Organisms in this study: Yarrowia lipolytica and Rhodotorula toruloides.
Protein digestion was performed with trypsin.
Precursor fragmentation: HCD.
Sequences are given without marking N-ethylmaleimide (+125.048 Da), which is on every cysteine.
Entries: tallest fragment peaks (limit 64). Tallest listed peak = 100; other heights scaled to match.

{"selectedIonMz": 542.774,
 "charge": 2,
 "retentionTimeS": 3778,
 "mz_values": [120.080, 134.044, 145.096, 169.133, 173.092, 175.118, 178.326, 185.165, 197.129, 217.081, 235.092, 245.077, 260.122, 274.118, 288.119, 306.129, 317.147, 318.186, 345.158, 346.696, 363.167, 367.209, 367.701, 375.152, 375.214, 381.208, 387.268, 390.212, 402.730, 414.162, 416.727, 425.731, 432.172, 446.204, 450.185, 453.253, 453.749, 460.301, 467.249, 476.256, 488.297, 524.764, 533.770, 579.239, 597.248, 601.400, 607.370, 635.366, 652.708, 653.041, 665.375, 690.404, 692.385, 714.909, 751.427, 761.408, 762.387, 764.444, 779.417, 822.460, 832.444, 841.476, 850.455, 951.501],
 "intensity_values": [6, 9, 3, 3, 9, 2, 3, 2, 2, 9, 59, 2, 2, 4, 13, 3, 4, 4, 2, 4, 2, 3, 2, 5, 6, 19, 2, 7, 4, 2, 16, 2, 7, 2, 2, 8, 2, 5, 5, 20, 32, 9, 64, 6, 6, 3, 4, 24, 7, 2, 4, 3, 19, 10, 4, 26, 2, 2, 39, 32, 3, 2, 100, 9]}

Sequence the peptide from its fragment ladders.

The precursor at m/z 542.774 with charge 2+ has a neutral mass of 1083.533 Da.

From the C-terminus, the y series, with water plus one proton (19.018) as its origin:
y1 134.044: +115.026 = D
y2 235.092: +101.048 = T
y3 306.129: +71.037 = A
y5 450.185: +144.056 = a gap, perhaps G + S
y6 597.248: +147.063 = F
Whole peptide (MH+) minus the last y ion: 487.29 = a gap, left open

For the b series, read from the N-terminus and start from a proton (1.007):
b 375.214: +374.207 = a gap, left open
b 488.297: +113.083 = L/I
b 635.366: +147.069 = F
b 692.385: +57.019 = G
b 779.417: +87.032 = S
b 850.455: +71.038 = A
b 951.501: +101.046 = T
The whole peptide (MH+ - H2O) lies 115.03 above the last b ion, matching D

Sequence with mass gaps: <374.207>LFGSATD. I and L are not distinguished.

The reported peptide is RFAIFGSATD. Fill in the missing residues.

- RFA: calculated 374.207, observed 374.207
Its calculated mass is 1083.535 Da, and the precursor gives 1083.533.

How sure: 99%
Interpreted peaks: 134.044 y(1); 235.092 y(2); 306.129 y(3); 450.185 y(5); 597.248 y(6); 375.214 b(3); 488.297 b(4); 635.366 b(5); 318.186 b(5)^2; 692.385 b(6); 346.696 b(6)^2; 779.417 b(7); 390.212 b(7)^2; 850.455 b(8); 425.731 b(8)^2; 951.501 b(9); 476.256 b(9)^2; 217.081 y(2)-H2O; 288.119 y(3)-H2O; 375.152 y(4)-H2O; 432.172 y(5)-H2O; 579.239 y(6)-H2O; 761.408 b(7)-H2O; 762.387 b(7)-NH3; 381.208 b(7)-H2O^2; 832.444 b(8)-H2O; 416.727 b(8)-H2O^2; 467.249 b(9)-H2O^2; 460.301 a(4); 607.370 a(5); 751.427 a(7); 822.460 a(8); 533.770 parent-H2O^2; 145.096 internal AT-CO; 173.092 internal AT; 260.122 internal SAT; 317.147 internal GSAT; 363.167 internal FGSA; 120.080 imm(F)